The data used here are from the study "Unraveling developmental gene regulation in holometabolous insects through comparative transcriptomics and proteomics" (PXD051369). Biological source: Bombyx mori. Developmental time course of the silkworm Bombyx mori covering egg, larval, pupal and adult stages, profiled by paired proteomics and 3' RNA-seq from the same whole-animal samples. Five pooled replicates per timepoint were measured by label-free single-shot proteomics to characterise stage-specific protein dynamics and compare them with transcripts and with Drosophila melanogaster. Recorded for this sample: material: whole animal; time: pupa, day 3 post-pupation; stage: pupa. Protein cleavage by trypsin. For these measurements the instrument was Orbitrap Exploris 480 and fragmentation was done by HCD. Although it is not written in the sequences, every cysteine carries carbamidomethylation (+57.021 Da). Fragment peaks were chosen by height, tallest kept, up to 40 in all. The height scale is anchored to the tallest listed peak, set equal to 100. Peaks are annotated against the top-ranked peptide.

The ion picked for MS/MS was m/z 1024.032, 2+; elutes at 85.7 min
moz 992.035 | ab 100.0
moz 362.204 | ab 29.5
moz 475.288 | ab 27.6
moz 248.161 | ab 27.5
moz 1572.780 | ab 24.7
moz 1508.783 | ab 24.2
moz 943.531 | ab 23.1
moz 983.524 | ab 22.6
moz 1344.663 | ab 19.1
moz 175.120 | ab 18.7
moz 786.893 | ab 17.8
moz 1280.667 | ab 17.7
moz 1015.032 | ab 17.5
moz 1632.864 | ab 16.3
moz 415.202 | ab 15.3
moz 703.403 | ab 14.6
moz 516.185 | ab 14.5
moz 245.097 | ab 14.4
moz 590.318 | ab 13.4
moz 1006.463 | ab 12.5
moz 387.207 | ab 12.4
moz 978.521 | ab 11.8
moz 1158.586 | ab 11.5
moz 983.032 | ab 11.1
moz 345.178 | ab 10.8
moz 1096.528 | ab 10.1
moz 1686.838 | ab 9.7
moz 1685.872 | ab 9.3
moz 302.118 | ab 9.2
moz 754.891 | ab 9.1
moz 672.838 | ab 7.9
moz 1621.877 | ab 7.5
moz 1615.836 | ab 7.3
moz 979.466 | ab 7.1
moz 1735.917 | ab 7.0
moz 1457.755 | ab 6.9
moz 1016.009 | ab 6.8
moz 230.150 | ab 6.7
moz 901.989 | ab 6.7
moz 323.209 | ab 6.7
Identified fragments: 230.150 = y2-H2O, 245.097 = b2, 248.161 = y2, 302.118 = b3, 345.178 = y3-NH3, 362.204 = y3, 387.207 = a4, 415.202 = b4, 475.288 = y4, 590.318 = y5, 672.838 = b12++, 703.403 = y6, 786.893 = b14++, 901.989 = y16++, 992.035 = precursor-CH4SO++, 1015.032 = precursor-H2O++, 1280.667 = b12-CH4SO, 1344.663 = b12, 1457.755 = b13, 1508.783 = b14-CH4SO, 1572.780 = b14, 1615.836 = y14-NH3, 1632.864 = y14, 1685.872 = b15, 1735.917 = b16-CH4SO
Call: M[+15.9949]PGLPTRPSIYDIDLNTK - 90%
Modifications: oxidation on M1
Theoretical neutral mass: 2046.0456 Da
Intensity explained: 72%
Bond coverage: 8 of 17